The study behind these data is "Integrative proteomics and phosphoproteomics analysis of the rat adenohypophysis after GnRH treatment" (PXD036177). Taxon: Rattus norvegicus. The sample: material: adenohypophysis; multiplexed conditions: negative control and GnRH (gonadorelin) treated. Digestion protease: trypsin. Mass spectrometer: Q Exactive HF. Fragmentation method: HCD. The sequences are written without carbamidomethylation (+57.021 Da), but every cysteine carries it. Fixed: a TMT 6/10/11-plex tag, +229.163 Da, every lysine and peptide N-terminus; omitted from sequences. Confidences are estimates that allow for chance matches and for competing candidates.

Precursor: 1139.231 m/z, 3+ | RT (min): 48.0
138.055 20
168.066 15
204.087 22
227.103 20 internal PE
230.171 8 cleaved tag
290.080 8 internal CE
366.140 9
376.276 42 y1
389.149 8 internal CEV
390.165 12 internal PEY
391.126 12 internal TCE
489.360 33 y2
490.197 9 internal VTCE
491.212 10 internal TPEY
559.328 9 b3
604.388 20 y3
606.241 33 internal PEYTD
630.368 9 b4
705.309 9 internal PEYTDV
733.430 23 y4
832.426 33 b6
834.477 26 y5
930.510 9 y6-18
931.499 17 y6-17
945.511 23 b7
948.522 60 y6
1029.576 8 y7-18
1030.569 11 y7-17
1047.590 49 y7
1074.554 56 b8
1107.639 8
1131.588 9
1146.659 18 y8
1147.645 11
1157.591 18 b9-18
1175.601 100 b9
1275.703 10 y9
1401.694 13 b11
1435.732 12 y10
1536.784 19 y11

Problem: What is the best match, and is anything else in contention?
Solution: SIEASDLETPEYTDVTCEVVNTEDLK 0.99

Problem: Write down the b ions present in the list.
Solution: b3, b4, b6, b7, b8, b9 and b11.

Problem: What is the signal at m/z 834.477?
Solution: The ion observed at m/z 834.477 is y5. It represents the last 5 residues (TEDLK), charge 1+.